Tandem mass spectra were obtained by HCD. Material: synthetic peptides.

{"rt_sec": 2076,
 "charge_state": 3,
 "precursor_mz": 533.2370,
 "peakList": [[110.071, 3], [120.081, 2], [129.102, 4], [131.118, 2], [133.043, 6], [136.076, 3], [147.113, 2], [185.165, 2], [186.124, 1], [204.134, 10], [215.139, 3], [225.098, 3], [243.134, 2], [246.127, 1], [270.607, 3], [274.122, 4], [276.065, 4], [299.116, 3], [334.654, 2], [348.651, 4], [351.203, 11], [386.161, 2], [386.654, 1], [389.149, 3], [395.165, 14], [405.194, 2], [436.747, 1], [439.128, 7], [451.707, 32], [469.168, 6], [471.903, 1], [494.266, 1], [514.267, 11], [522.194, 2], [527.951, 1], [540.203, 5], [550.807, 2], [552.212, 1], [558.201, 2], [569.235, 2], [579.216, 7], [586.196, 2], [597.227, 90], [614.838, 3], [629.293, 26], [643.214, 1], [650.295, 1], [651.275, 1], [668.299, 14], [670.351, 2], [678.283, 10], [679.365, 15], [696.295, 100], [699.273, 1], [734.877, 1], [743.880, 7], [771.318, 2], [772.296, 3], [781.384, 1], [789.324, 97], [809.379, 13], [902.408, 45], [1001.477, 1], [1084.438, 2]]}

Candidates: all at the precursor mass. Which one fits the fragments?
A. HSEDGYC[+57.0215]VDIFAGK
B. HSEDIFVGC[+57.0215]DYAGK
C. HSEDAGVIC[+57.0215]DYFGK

Which one? C, HSEDAGVIC[+57.0215]DYFGK.

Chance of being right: 99%
Assigned peaks:
m/z 110.071: H immonium
m/z 120.081: F immonium
m/z 129.102: y1-H2O
m/z 133.043: C(cam) immonium
m/z 136.076: Y immonium
m/z 147.113: y1
m/z 186.124: y2-H2O
m/z 204.134: y2
m/z 225.098: b2
m/z 246.127: internal-IC[+57.0215]-CO
m/z 270.607: b5++
m/z 274.122: internal-IC[+57.0215]
m/z 276.065: internal-C[+57.0215]D
m/z 299.116: b6++
m/z 348.651: b7++
m/z 351.203: y3
m/z 386.161: y6-H2O++
m/z 386.654: y6-NH3++
m/z 389.149: internal-IC[+57.0215]D
m/z 395.165: y6++
m/z 405.194: b8++
m/z 439.128: internal-C[+57.0215]DY
m/z 451.707: y7++
m/z 469.168: b4
m/z 514.267: y4
m/z 522.194: b5-H2O
m/z 540.203: b5
m/z 552.212: internal-IC[+57.0215]DY
m/z 569.235: a6
m/z 579.216: b6-H2O
m/z 586.196: internal-C[+57.0215]DYF
m/z 597.227: b6
m/z 629.293: y5
m/z 668.299: a7
m/z 678.283: b7-H2O
m/z 696.295: b7
m/z 771.318: y6-H2O
m/z 772.296: y6-NH3
m/z 781.384: a8
m/z 789.324: y6
m/z 809.379: b8
m/z 902.408: y7
m/z 1001.477: y8
m/z 1084.438: b10